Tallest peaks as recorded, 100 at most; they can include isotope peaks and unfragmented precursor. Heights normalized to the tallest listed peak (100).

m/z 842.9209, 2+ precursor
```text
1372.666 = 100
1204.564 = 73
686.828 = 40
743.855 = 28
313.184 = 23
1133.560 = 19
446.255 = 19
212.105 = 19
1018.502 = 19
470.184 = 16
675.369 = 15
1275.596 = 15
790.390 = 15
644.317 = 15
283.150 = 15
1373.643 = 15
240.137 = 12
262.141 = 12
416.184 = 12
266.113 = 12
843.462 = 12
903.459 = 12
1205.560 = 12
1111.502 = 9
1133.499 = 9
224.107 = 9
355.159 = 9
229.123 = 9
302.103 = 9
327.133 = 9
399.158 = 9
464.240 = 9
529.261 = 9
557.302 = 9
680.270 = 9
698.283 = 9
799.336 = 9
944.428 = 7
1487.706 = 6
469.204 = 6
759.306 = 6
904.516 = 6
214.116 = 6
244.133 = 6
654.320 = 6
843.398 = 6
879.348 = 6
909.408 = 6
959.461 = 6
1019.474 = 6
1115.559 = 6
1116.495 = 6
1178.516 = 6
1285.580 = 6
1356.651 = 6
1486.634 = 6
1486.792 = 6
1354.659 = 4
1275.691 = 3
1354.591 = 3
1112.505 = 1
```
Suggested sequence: VVNPAADDIDTQAIDK
How sure: firm, 99%
Runners-up: none in contention
Modifications: none; Calculated monoisotopic mass: 1683.8315 Da; Precursor error: -2.5 ppm; Share of listed intensity explained: 58%; Neutral mass: 1683.827 Da; Order not shown by the fragments: A6-D7, A13-I14, D15-K16
Identified fragments: 214.116 = VN internal, 244.133 = y2-H2O, 262.141 = y2, 313.184 = b3, 355.159 = PAAD internal, 446.255 = y4, 464.240 = b5-NH3, 470.184 = PAADD internal, 557.302 = y5-NH3, 675.369 = y6, 686.828 = y13++, 743.855 = y14++, 790.390 = y7, 903.459 = y8, 1018.502 = y9, 1111.502 = b11, 1112.505 = b11 isotope, 1116.495 = y10-NH3, 1204.564 = y11, 1205.560 = y11 isotope, 1275.596 = y12, 1354.659 = y13-H2O, 1372.666 = y13

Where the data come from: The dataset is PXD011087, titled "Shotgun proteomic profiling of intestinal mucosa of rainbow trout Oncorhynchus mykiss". The sample was prepared from Oncorhynchus mykiss. Recorded for this sample: material: posterior intestinal mucosa; treatment: Yersinia ruckeri biotype 2 (A7959-11) bath exposure; time: 3 days post exposure; extract: FASP tryptic digest. The proteins had been digested by trypsin. Mass spectrometer: TripleTOF 5600.